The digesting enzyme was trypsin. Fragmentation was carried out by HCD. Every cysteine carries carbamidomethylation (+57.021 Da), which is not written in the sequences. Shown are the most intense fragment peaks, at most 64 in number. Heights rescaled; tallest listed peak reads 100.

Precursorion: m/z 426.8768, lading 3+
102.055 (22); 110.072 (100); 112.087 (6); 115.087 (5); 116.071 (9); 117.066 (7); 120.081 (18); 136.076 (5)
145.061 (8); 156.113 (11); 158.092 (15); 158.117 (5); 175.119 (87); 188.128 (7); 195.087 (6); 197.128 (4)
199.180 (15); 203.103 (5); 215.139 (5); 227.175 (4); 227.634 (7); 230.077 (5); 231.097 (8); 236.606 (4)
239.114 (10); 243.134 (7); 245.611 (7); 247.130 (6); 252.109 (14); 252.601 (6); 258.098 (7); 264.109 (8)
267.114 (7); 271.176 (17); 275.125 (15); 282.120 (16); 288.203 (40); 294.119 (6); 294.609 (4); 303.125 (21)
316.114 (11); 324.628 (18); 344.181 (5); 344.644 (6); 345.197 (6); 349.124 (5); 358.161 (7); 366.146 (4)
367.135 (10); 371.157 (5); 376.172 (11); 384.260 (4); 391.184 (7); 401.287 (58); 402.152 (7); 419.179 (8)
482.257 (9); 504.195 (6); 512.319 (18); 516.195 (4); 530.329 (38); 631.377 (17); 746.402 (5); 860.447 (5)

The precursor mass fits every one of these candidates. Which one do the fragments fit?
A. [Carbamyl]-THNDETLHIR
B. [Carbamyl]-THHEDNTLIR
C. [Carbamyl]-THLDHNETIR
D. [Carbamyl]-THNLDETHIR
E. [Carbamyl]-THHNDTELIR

Candidate E. The matched b and y ions number 4 for A, 7 for B, 4 for C, 4 for D and 12 for E.

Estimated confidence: near certain, 99%
Peaks accounted for: 102.055 -> imm E, 110.072 -> imm H, 112.087 -> imm R-NH3, 117.066 -> a1+, 145.061 -> b1+, 158.092 -> y1-NH3+, 175.119 -> y1+, 199.180 -> int(LI-CO), 203.103 -> int(TE-CO), 215.139 -> int(EL-CO), 227.175 -> int(LI), 230.077 -> int(ND), 231.097 -> int(TE), 243.134 -> int(EL), 247.130 -> int(HH-CO), 252.109 -> int(HN), 264.109 -> b2-H2O+, 267.114 -> b4++, 271.176 -> y2-NH3+, 275.125 -> int(HH), 282.120 -> b2+, 288.203 -> y2+, 316.114 -> b5-NH3++, 324.628 -> b5++, 344.181 -> int(TEL), 366.146 -> b6-H2O++, 367.135 -> int(HND), 384.260 -> y3-NH3+, 391.184 -> a3+, 401.287 -> y3+, 419.179 -> b3+, 504.195 -> int(HHND), 512.319 -> y4-H2O+, 516.195 -> b4-NH3+, 530.329 -> y4+, 631.377 -> y5+, 746.402 -> y6+, 860.447 -> y7+